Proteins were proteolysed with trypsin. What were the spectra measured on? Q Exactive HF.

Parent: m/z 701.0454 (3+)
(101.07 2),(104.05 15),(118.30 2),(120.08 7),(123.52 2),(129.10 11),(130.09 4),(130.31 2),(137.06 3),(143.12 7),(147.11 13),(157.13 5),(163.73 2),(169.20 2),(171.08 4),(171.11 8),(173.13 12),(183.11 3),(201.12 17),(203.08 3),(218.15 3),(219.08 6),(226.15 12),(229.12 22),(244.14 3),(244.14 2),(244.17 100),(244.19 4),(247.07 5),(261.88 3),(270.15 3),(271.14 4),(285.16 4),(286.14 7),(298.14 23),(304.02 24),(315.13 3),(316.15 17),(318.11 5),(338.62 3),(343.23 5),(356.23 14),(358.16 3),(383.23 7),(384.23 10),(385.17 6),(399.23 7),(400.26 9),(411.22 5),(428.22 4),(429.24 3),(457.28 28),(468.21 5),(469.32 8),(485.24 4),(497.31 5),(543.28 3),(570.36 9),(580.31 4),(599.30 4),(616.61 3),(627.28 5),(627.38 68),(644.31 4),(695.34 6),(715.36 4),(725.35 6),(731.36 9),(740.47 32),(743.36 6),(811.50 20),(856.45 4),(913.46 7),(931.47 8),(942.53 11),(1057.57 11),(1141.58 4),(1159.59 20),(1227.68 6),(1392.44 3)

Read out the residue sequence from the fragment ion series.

In neutral form, the 3+ precursor at m/z 701.0454 has a mass of 2100.114 Da.

Here is the y series, read from the C-terminus and starting from water plus a proton (19.018):
y1 147.11: +128.09 = K
y2 244.17: +97.06 = P
y3 343.23: +99.06 = V
y4 400.26: +57.03 = G
y5 457.28: +57.02 = G
y6 570.36: +113.08 = L/I
y7 627.38: +57.02 = G
y8 740.47: +113.09 = L/I
y9 811.50: +71.03 = A
y10 942.53: +131.03 = M
y11 1057.57: +115.04 = D
y13 1227.68: +170.11 = a gap that fits A + V, or G + L/I (order open)
Whole peptide (MH+) minus the last y ion: 873.44 = a gap that this step does not resolve

Stepping through the b ions from the N-terminus, beginning from a proton (1.007):
b2 229.12: +228.11 = a gap that fits D + L/I, or E + V, or M + P (order open)
b3 316.15: +87.03 = S
b4 429.24: +113.09 = L/I
b? 931.47: +502.23 = a gap that this step does not resolve
b? 1159.59: +228.12 = a gap that fits D + L/I, or E + V (order open)

b 429.24 plus y 1227.68 differs from the neutral mass plus two protons by 445.21 = a gap that this step does not resolve
b 931.47 plus y 1227.68 differs from the neutral mass plus two protons by 57.02 = G
b 931.47 plus y 1057.57 differs from the neutral mass plus two protons by 113.09 = L/I

These singly charged ions give only part of the sequence: <228.11>SL<445.21>GLDMALGLGGVPK. Any L could be I.

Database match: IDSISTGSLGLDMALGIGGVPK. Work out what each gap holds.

ID weighs 228.111, for the gap of 228.11.
STGSL weighs 445.217, for the gap of 445.21.
The whole peptide comes to 2100.114 Da, against 2100.114 measured.

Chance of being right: 99%
Labelled peaks:
  104.05 Imm-M
  129.10 y1-H2O
  130.09 y1-NH3
  143.12 int(LG-CO)
  147.11 y1
  171.11 int(LG)
  201.12 a2
  203.08 int(MA)
  219.08 int(DM-CO)
  226.15 y2-H2O
  229.12 b2
  244.17 y2
  247.07 int(DM)
  285.16 int(GIGG)
  286.14 int(GLD)
  298.14 b3-H2O
  316.15 b3
  318.11 int(DMA)
  343.23 y3
  383.23 y4-NH3
  399.23 int(LGLD)
  400.26 y4
  411.22 b4-H2O
  429.24 b4
  457.28 y5
  570.36 y6
  599.30 b6-H2O
  627.38 y7
  740.47 y8
  743.36 b8-H2O
  811.50 y9
  913.46 b10-H2O
  931.47 b10
  942.53 y10
  1057.57 y11
  1141.58 b12-H2O
  1159.59 b12
  1227.68 y13